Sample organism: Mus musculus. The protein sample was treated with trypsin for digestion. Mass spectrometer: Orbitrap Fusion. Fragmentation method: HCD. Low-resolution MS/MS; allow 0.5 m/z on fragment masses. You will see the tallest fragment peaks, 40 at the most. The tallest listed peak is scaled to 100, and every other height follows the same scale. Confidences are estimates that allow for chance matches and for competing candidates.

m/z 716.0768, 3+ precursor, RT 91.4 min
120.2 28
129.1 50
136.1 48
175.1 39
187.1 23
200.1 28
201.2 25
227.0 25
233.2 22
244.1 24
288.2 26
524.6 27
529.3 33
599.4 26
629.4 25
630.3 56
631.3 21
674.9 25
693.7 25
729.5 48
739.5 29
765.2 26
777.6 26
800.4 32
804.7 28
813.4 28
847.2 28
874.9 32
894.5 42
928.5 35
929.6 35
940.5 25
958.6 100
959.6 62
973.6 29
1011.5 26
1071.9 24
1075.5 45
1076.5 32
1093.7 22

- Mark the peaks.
  175.1 (y1 +R); 288.2 (y2 +L); 529.3 (y4 +QL); 630.3 (y5 +T); 729.5 (y6 +V); 800.4 (y7 +A); 958.6 (y9 +GT); 599.4 (b5); 928.5 (b10); 1075.5 (b11 +F); 940.5 (y9-H2O); 629.4 (y12-H2O²⁺); 120.2 (immonium F); 631.3 (y5 isotope); 959.6 (y9 isotope); 1076.5 (b11 isotope)

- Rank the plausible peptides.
    MRVLVGGGTGFIGTAVTQLLR: confident